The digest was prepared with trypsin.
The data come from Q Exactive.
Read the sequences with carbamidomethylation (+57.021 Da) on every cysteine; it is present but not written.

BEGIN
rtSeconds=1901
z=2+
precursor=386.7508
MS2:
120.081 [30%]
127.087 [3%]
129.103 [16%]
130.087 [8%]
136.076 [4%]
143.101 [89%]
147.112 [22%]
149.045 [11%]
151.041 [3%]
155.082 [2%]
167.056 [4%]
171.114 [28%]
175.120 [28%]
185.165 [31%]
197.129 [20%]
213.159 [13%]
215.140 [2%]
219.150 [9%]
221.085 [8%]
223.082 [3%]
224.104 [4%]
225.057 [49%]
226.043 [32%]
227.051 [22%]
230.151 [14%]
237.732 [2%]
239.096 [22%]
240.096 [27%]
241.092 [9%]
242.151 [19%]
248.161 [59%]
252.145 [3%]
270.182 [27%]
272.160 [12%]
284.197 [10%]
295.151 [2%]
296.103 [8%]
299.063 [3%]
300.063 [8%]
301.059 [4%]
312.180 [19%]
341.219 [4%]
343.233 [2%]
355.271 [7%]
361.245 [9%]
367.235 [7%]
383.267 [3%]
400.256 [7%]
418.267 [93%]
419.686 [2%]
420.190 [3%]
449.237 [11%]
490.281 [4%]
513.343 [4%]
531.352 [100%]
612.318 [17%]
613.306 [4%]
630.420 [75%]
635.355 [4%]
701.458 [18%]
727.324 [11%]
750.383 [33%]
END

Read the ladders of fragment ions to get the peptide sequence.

Precursor neutral mass is 771.487 Da (m/z 386.7508, charge state 2+).

y series, read from the C-terminus, beginning at water plus a proton (19.018):
y1 147.112: +128.094 = K
y2 248.161: +101.049 = T
y3 361.245: +113.084 = L/I
y4 418.267: +57.022 = G
y5 531.352: +113.085 = L/I
y6 630.420: +99.068 = V
y7 701.458: +71.038 = A
From the last y ion up to MH+: 71.04 = A

The match is AAVIGLTK (calculated mass 771.485 Da). The mass differences alone cannot distinguish L from I.

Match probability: 99%
Assigned peaks:
y1-H2O 129.103
y1-NH3 130.087
y1 147.112
y2-H2O 230.151
b3 242.151
y2 248.161
int(VIG) 270.182
int(GLT) 272.160
int(AVI) 284.197
int(AVIG) 341.219
y3-H2O 343.233
y3 361.245
int(VIGL) 383.267
y4-H2O 400.256
y4 418.267
y5-H2O 513.343
y5 531.352
y6 630.420
y7 701.458